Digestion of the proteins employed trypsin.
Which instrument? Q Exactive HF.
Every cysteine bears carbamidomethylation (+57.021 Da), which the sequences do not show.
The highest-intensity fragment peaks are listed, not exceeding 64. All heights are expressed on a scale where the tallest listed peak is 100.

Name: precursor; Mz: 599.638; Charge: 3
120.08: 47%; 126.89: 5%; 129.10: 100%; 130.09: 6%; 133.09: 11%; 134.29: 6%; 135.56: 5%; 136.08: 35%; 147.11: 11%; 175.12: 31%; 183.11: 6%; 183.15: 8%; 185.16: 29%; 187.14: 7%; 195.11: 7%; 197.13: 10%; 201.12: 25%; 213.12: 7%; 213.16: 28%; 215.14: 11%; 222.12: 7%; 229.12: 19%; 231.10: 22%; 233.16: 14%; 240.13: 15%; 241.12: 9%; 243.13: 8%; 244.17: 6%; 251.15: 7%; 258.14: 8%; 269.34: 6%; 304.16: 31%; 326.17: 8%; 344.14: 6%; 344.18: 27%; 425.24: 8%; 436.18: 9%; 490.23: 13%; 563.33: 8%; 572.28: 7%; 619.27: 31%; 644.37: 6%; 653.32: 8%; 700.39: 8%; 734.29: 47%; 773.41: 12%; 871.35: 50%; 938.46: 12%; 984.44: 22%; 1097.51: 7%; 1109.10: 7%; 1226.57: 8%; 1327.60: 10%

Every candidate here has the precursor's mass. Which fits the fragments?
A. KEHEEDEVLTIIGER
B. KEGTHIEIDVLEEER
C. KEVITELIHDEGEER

Choice C (KEVITELIHDEGEER).

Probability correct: 99%
Assignments: y1 = 175.12, y2 = 304.16, y4 = 490.23, y5 = 619.27, y6 = 734.29, y7 = 871.35, y7 2+ = 436.18, y8 = 984.44, y9 = 1097.51, y10 = 1226.57, y11 = 1327.60, b2 = 258.14, b6 = 700.39, b2-H2O = 240.13, b2-NH3 = 241.12, internal ITE-H2O = 326.17, internal ITE = 344.18